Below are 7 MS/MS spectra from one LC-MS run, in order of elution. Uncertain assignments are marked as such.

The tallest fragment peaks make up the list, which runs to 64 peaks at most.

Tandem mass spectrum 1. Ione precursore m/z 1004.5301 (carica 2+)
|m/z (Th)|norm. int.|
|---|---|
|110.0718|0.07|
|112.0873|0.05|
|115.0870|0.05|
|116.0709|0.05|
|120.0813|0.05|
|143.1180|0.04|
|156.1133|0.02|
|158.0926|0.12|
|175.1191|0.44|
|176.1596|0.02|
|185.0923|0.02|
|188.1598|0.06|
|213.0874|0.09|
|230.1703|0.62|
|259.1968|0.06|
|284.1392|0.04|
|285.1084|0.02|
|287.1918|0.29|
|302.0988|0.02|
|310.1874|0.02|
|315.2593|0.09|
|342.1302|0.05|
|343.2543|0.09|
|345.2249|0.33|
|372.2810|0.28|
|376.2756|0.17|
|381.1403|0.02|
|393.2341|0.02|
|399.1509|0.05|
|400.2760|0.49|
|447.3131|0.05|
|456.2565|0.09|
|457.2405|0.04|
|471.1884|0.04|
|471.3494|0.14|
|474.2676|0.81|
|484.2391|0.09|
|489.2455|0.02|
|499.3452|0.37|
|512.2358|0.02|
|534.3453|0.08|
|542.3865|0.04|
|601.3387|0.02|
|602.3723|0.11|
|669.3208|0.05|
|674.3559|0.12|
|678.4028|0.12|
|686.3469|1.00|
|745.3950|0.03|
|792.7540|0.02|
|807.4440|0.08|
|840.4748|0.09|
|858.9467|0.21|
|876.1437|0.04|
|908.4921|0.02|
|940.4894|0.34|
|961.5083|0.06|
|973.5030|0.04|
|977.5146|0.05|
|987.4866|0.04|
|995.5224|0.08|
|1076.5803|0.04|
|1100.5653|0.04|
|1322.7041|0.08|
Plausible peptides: {"[TMT6plex]-LSEDALDC[Carbamidomethyl]EIVSAK[TMT6plex]": 0.50, "another sequence or form": 0.50}
Peak annotations: 376.2756 y(1) +K[TMT6plex] | 447.3131 y(2) +A | 534.3453 y(3) +S | 343.2543 b(1) +[TMT6plex]-L | 674.3559 b(4) +SED | 745.3950 b(5) +A | 973.5030 b(7) +LD | 315.2593 a(1) | 230.1703 tag ion

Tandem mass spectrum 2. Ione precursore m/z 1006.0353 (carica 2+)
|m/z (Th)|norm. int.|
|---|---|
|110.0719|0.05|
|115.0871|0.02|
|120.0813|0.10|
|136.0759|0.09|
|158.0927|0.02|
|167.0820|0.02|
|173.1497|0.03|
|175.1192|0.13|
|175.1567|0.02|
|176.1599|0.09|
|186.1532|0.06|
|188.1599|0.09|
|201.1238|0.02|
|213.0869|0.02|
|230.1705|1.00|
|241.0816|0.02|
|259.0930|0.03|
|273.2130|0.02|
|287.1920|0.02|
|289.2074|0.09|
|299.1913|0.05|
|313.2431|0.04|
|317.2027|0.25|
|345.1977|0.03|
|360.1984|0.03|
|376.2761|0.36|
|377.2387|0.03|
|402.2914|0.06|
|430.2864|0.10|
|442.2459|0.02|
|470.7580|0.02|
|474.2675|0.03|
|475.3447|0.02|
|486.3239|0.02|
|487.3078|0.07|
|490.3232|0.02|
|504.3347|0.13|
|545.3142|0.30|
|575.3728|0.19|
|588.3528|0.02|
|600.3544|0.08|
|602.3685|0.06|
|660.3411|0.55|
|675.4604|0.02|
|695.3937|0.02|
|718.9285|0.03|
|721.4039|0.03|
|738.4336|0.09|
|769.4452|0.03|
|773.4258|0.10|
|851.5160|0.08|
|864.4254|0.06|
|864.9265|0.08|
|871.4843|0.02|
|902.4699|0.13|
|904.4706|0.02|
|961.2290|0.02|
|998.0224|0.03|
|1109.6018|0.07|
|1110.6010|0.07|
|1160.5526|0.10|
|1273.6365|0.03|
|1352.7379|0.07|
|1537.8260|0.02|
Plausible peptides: unknown

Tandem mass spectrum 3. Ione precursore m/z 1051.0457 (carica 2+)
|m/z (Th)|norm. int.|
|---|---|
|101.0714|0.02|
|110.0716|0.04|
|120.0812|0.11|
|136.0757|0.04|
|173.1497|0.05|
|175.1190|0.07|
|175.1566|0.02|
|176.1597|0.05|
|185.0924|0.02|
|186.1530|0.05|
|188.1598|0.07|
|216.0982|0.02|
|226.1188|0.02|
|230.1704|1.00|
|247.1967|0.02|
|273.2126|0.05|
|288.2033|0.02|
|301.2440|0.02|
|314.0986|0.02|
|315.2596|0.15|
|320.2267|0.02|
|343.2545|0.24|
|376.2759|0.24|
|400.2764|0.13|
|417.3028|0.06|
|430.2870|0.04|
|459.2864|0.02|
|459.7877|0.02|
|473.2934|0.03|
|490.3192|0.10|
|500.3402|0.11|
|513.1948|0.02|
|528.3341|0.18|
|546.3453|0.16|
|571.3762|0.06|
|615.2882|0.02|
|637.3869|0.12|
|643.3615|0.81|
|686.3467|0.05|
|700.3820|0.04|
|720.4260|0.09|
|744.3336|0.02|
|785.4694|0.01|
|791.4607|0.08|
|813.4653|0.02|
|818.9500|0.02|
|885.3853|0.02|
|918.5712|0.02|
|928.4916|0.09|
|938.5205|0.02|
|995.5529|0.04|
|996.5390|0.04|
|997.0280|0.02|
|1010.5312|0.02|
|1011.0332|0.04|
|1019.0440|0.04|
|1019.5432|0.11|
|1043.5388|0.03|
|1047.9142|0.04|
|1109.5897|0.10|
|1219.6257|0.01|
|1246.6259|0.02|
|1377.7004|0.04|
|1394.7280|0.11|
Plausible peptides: {"[TMT6plex]-LGQN[Deamidated]GLDNGFAM[Oxidation]FNK[TMT6plex]": 0.99}
Peak annotations: 376.2759 y(1) +K[TMT6plex] | 490.3192 y(2) +N | 637.3869 y(3) +F | 343.2545 b(1) +[TMT6plex]-L | 400.2764 b(2) +G | 528.3341 b(3) +Q | 643.3615 b(4) +N[Deamidated] | 700.3820 b(5) +G | 813.4653 b(6) +L | 928.4916 b(7) +D | 1246.6259 b(10) +NGF | 473.2934 y(2)-NH3 | 720.4260 y(4)-CH4SO | 791.4607 y(5)-CH4SO | 995.5529 y(7)-CH4SO | 1109.5897 y(8)-CH4SO | 1394.7280 y(11)-CH4SO | 315.2596 a(1) | 500.3402 a(3) | 785.4694 a(6) | 1019.0440 precursor-CH4SO 2+ | 101.0714 immonium Q | 120.0812 immonium F | 230.1704 tag ion

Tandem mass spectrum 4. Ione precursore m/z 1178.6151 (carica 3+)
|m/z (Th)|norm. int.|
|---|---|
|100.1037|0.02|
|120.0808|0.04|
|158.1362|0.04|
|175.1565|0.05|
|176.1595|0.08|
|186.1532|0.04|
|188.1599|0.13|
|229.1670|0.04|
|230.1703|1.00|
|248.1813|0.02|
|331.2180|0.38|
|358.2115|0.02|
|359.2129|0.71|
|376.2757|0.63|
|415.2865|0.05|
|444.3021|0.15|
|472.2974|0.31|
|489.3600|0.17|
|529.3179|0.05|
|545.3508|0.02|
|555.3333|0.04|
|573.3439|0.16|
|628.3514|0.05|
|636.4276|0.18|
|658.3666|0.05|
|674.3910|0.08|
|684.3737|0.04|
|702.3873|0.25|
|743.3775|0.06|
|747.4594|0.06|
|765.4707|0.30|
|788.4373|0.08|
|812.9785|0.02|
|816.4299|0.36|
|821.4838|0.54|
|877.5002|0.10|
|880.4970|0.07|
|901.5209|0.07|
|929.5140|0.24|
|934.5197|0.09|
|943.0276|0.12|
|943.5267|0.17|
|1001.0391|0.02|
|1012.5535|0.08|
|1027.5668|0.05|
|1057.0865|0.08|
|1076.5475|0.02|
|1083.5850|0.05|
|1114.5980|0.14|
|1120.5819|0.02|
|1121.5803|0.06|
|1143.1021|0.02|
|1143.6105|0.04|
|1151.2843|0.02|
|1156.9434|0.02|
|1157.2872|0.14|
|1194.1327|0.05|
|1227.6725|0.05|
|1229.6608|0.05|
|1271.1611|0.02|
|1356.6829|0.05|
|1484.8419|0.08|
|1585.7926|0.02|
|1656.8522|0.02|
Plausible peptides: {"[TMT6plex]-EITENLM[Oxidation]ATGDLDQDGK[TMT6plex]ISFDEFIK[TMT6plex] with an M+1 precursor": 0.80, "another sequence or form": 0.20}
Peak annotations: 376.2757 y(1) +K[TMT6plex] | 489.3600 y(2) +I | 636.4276 y(3) +F | 765.4707 y(4) +E | 880.4970 y(5) +D | 1027.5668 y(6) +F | 1114.5980 y(7) +S | 1227.6725 y(8) +I | 821.4838 y(10) 2+ +GK[TMT6plex] | 943.0276 y(12) 2+ +QD | 1057.0865 y(14) 2+ +LD | 1143.1021 y(16) 2+ +GD | 359.2129 b(1) +[TMT6plex]-E | 472.2974 b(2) +I | 573.3439 b(3) +T | 702.3873 b(4) +E | 816.4299 b(5) +N | 929.5140 b(6) +L | 1076.5475 b(7) +M[Oxidation] | 747.4594 y(4)-H2O | 812.9785 y(10)-NH3 2+ | 934.5197 y(12)-NH3 2+ | 555.3333 b(3)-H2O | 684.3737 b(4)-H2O | 1012.5535 b(7)-CH4SO | 1083.5850 b(8)-CH4SO | 1356.6829 b(11)-CH4SO | 331.2180 a(1) | 444.3021 a(2) | 545.3508 a(3) | 674.3910 a(4) | 788.4373 a(5) | 901.5209 a(6) | 1156.9434 precursor-CH4SO 3+ | 415.2865 internal GK[TMT6plex] | 120.0808 immonium F | 230.1703 tag ion | 943.5267 y(12) 2+ M+1 | 1143.6105 y(16) 2+ M+1 | 1157.2872 precursor-CH4SO 3+ M+1

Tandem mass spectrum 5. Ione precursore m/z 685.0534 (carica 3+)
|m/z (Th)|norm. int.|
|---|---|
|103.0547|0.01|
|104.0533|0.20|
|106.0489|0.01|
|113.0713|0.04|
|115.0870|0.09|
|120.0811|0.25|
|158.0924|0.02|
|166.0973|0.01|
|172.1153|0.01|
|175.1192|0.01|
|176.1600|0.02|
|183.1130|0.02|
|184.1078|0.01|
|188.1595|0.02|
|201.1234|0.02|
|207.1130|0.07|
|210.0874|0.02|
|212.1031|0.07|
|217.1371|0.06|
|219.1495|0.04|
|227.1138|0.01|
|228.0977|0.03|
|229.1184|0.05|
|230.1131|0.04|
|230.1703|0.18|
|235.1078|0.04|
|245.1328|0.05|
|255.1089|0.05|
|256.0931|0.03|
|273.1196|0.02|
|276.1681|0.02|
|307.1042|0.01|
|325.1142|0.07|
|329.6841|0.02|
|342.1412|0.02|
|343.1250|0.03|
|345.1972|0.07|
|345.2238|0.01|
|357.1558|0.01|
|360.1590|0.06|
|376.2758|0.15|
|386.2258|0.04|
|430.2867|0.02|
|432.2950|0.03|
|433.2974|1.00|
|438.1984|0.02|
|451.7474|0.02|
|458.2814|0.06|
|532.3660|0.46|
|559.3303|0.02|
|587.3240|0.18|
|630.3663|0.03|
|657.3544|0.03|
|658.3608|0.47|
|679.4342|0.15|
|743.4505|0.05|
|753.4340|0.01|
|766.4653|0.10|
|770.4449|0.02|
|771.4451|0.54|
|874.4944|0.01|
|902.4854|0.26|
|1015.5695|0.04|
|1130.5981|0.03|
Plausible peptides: {"[TMT6plex]-DLEALMLDRSFVGK[TMT6plex] with an M+1 precursor": 0.90}
Peak annotations: 376.2758 y(1) +K[TMT6plex] | 433.2974 y(2) +G | 532.3660 y(3) +V | 679.4342 y(4) +F | 766.4653 y(5) +S | 345.1972 b(1) +[TMT6plex]-D | 458.2814 b(2) +L | 587.3240 b(3) +E | 658.3608 b(4) +A | 771.4451 b(5) +L | 902.4854 b(6) +M | 1015.5695 b(7) +L | 1130.5981 b(8) +D | 753.4340 b(5)-H2O | 430.2867 a(2) | 559.3303 a(3) | 630.3663 a(4) | 743.4505 a(5) | 874.4944 a(6) | 201.1234 internal LD-CO | 207.1130 internal SF-CO | 217.1371 internal LM-CO | 229.1184 internal LD | 235.1078 internal SF | 245.1328 internal LM | 360.1590 internal MLD | 104.0533 immonium M | 120.0811 immonium F | 230.1703 tag ion

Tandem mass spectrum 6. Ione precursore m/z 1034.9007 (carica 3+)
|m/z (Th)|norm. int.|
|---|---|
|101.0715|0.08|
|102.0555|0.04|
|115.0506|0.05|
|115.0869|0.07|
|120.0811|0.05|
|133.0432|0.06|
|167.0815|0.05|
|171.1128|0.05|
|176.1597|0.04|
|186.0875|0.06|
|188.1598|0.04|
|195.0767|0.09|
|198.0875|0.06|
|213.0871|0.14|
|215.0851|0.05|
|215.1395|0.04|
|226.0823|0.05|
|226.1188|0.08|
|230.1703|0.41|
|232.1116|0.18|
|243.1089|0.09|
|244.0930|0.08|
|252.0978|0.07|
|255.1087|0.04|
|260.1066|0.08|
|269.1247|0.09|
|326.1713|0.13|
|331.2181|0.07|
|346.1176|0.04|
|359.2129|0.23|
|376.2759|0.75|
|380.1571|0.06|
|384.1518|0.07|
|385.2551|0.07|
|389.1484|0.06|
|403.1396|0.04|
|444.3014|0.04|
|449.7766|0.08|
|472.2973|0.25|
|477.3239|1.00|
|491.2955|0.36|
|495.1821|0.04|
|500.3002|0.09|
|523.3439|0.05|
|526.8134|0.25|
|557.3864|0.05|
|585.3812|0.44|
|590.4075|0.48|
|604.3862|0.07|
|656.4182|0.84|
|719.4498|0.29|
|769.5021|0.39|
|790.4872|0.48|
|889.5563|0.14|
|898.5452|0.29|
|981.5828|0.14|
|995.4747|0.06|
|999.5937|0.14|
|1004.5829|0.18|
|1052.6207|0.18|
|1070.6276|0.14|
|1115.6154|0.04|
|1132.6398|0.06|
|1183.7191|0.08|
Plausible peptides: {"[TMT6plex]-ELLALETALGGQC[Carbamidomethyl]VERQDVAEITK[TMT6plex] with an M+1 precursor": 0.80, "[TMT6plex]-ELLALETALGGQ[Deamidated]C[Carbamidomethyl]VERQDVAEITK[TMT6plex]": 0.15}
A deamidated peptide is hard to tell from a heavier isotope of the unmodified one.
Peak annotations (best match): 376.2759 y(1) +K[TMT6plex] | 477.3239 y(2) +T | 590.4075 y(3) +I | 719.4498 y(4) +E | 790.4872 y(5) +A | 889.5563 y(6) +V | 1004.5829 y(7) +D | 1132.6398 y(8) +Q | 359.2129 b(1) +[TMT6plex]-E | 472.2973 b(2) +L | 585.3812 b(3) +L | 656.4182 b(4) +A | 769.5021 b(5) +L | 898.5452 b(6) +E | 999.5937 b(7) +T | 1070.6276 b(8) +A | 1183.7191 b(9) +L | 1115.6154 y(8)-NH3 | 981.5828 b(7)-H2O | 1052.6207 b(8)-H2O | 331.2181 a(1) | 444.3014 a(2) | 557.3864 a(3) | 115.0506 internal GG | 171.1128 internal LG | 186.0875 internal GQ | 215.1395 internal IT | 232.1116 internal C[Carbamidomethyl]V-CO | 243.1089 internal GGQ | 244.0930 internal QD | 260.1066 internal C[Carbamidomethyl]V | 346.1176 internal GQC[Carbamidomethyl] | 389.1484 internal C[Carbamidomethyl]VE | 403.1396 internal GGQC[Carbamidomethyl] | 101.0715 immonium Q | 102.0555 immonium E | 133.0432 immonium C(cam) | 230.1703 tag ion

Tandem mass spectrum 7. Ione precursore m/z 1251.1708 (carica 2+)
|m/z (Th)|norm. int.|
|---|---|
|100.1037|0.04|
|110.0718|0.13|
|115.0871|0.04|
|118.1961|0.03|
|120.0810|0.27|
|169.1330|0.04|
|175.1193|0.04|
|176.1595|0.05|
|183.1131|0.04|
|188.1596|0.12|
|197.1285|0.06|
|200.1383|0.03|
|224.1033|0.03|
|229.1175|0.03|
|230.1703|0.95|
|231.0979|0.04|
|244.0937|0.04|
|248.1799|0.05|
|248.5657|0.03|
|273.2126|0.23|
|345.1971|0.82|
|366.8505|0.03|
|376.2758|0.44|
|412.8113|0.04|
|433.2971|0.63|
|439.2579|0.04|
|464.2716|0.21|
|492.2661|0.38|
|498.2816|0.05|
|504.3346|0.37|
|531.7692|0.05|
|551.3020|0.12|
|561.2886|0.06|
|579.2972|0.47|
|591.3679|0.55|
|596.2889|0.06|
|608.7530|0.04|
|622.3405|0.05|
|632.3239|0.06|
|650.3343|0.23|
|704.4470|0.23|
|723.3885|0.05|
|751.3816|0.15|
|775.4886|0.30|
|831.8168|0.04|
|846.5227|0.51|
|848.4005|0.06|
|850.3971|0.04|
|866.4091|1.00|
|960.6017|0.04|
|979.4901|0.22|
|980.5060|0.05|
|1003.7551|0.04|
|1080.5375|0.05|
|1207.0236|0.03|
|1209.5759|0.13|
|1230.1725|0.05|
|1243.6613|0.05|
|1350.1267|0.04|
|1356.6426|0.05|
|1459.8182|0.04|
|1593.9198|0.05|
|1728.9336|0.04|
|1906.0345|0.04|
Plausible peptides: {"[TMT6plex]-DFSATDLTEFAARAALSAGK[TMT6plex] with an M+1 precursor": 0.90}
Peak annotations: 376.2758 y(1) +K[TMT6plex] | 433.2971 y(2) +G | 504.3346 y(3) +A | 591.3679 y(4) +S | 704.4470 y(5) +L | 775.4886 y(6) +A | 846.5227 y(7) +A | 345.1971 b(1) +[TMT6plex]-D | 492.2661 b(2) +F | 579.2972 b(3) +S | 650.3343 b(4) +A | 751.3816 b(5) +T | 866.4091 b(6) +D | 979.4901 b(7) +L | 1080.5375 b(8) +T | 1209.5759 b(9) +E | 1356.6426 b(10) +F | 561.2886 b(3)-H2O | 632.3239 b(4)-H2O | 848.4005 b(6)-H2O | 464.2716 a(2) | 551.3020 a(3) | 622.3405 a(4) | 723.3885 a(5) | 229.1175 internal DL | 231.0979 internal TE | 120.0810 immonium F | 230.1703 tag ion

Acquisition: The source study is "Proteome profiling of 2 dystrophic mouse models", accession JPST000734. The sample analysed here came from Mus musculus. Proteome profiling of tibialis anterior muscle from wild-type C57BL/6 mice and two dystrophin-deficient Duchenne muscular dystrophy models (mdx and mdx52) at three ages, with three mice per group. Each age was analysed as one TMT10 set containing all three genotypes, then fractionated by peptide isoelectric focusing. Sample details: strain: C57BL/6 background; material: tibialis anterior muscle; health: mixed: healthy and Duchenne muscular dystrophy models; multiplexed genotypes: wild type, mdx, mdx52 (3 mice each); fraction: IEF fraction 11. Protein digestion was performed with trypsin. Spectra from Q Exactive, fragmentation method HCD.